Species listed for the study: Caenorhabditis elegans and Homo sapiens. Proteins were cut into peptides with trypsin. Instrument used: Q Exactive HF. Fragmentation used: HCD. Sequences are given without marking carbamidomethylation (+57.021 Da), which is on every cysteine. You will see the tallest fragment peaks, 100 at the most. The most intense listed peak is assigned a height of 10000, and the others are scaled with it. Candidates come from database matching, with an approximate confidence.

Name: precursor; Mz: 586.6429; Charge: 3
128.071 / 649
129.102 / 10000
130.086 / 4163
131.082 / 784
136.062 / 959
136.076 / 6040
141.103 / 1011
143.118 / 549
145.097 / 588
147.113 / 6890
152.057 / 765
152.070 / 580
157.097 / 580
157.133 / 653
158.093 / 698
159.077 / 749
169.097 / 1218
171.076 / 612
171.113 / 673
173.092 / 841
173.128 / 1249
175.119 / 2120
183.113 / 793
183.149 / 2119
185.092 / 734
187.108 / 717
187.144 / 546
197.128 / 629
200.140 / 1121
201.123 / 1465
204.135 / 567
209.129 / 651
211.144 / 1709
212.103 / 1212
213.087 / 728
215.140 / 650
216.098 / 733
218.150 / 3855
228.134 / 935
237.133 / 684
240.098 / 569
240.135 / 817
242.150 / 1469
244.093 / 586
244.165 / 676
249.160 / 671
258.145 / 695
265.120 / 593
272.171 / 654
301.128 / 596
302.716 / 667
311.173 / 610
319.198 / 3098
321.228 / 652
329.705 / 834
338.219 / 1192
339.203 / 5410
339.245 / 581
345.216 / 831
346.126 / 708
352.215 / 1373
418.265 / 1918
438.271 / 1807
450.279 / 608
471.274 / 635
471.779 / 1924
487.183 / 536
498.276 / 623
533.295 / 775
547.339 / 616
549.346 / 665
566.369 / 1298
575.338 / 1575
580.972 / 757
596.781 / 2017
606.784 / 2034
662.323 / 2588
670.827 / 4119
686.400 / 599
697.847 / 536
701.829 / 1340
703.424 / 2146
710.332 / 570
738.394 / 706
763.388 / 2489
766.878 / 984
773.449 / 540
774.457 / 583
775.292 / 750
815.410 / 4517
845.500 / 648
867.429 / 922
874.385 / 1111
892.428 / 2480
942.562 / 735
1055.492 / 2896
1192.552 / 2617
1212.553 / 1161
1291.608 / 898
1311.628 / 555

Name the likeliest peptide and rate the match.
KPLQVHYETEDVTAK, 99%

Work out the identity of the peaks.
m/z 129.102: y1-H2O+
m/z 130.086: y1-NH3+
m/z 136.076: immonium Y
m/z 145.097: TA-CO internal
m/z 147.113: y1+
m/z 173.092: TA internal
m/z 183.149: PL-CO internal
m/z 200.140: y2-H2O+
m/z 201.123: y2-NH3+
m/z 209.129: b2-NH3+
m/z 211.144: PL internal
m/z 218.150: y2+
m/z 228.134: QV internal
m/z 237.133: VH internal
m/z 242.150: LQ internal
m/z 258.145: y5-H2O++
m/z 301.128: HY internal
m/z 319.198: y3+
m/z 321.228: b3-H2O+
m/z 339.203: PLQ internal
m/z 339.245: b3+
m/z 346.126: TED internal
m/z 352.215: b6++
m/z 418.265: y4+
m/z 438.271: PLQV internal
m/z 450.279: b4-NH3+
m/z 498.276: b8++
m/z 533.295: y5+
m/z 549.346: b5-NH3+
m/z 566.369: b5+
m/z 580.972: p-NH3+++
m/z 596.781: y10++
m/z 662.323: y6+
m/z 670.827: b11++
m/z 686.400: b6-NH3+
m/z 701.829: y12-NH3++
m/z 703.424: b6+
m/z 710.332: y12++
m/z 738.394: PLQVHY internal
m/z 763.388: y7+
m/z 766.878: y13++
m/z 815.410: y14++
m/z 892.428: y8+
m/z 1055.492: y9+
m/z 1192.552: y10+
m/z 1291.608: y11+

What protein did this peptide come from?
Calx-beta domain-containing protein (ncx-3, G5ECW0, Caenorhabditis elegans), residues 500 to 514.

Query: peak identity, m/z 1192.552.
m/z 1192.552 is due to y10+, that is, the last 10 residues (HYETEDVTAK), charge 1+.

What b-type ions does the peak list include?
b3, b5, b6, b8 and b11.